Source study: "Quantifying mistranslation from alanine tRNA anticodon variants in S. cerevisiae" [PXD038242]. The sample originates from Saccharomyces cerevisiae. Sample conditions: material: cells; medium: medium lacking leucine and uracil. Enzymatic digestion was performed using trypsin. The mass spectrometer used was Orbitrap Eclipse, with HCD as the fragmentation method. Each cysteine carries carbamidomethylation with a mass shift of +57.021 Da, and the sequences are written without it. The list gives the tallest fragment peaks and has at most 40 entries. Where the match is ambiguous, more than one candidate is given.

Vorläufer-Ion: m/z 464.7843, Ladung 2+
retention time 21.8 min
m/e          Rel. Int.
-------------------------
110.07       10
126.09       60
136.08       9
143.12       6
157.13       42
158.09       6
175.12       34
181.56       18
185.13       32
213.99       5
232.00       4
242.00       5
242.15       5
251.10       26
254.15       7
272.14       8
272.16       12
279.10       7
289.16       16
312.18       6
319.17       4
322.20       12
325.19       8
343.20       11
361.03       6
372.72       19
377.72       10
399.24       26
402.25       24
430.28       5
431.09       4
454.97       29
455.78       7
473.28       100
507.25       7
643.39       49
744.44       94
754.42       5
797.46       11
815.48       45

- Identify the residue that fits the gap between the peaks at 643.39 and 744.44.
  The step is 101.05; threonine (T) has residue mass 101.05 and matches it.

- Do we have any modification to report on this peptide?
  Yes, record acetylation on K4.

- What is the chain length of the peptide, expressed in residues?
  A total of 8 residues.

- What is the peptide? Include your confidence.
  LATK[+42.0106]AINR (prob. 99%)

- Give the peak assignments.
  175.12 is y1, 289.16 is y2, 402.25 is y3, 473.28 is y4, 643.39 is y5, 322.20 is y5^2+, 744.44 is y6, 372.72 is y6^2+, 815.48 is y7, 185.13 is b2, 158.09 is y1-NH3, 272.14 is y2-NH3, 797.46 is y7-H2O, 399.24 is y7-H2O^2+, 157.13 is a2, 455.78 is p-H2O^2+, 242.15 is int K[+42.0106]A, 254.15 is int TK[+42.0106]-H2O, 272.16 is int TK[+42.0106], 325.19 is int ATK[+42.0106]-H2O, 343.20 is int ATK[+42.0106], 126.09 is imm K(ac)-NH3, 143.12 is imm K(ac)

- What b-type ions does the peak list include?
  b2.

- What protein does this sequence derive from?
  Protein ECM21 (ECM21, P38167), residues 475 to 482.

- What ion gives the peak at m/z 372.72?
  What appears at m/z 372.72 is y6^2+, namely the last 6 residues (TKAINR), charge 2+.